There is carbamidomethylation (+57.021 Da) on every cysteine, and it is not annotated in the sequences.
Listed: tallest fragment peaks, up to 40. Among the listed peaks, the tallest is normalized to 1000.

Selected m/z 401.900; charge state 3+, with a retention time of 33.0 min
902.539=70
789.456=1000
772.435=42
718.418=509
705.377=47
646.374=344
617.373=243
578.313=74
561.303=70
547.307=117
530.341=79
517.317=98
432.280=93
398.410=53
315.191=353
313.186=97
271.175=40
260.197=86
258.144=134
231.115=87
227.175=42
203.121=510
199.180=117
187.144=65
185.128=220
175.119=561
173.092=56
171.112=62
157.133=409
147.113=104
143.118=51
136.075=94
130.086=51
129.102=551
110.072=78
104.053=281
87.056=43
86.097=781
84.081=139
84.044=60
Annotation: 175.119 [y1 +R] | 530.341 [y4 +NLK] | 617.373 [y5 +S] | 718.418 [y6 +T] | 789.456 [y7 +A] | 902.539 [y8 +L] | 231.115 [b2 +MV] | 772.435 [y7-NH3] | 203.121 [a2] | 143.118 [int VA-CO] | 157.133 [int AL-CO] | 171.112 [int VA] | 173.092 [int AT] | 185.128 [int AL] | 84.081 [imm K-NH3] | 86.097 [imm L/I] | 87.056 [imm N] | 104.053 [imm M]
Possible identities:
#1 MVALATSNLKR	secure, 99%
Modified residues: none | Elemental formula: C51H94N16O15S | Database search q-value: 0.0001 | Protein's organism: Schistosoma mansoni | Measured neutral mass: 1202.678 Da

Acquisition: Sample species: Schistosoma mansoni. Recorded for this sample: material: esophageal fragment of adult worm; time: adult, 45 days after mouse infection. Protease used: trypsin. The mass spectrometer used for acquisition was Q Exactive HF.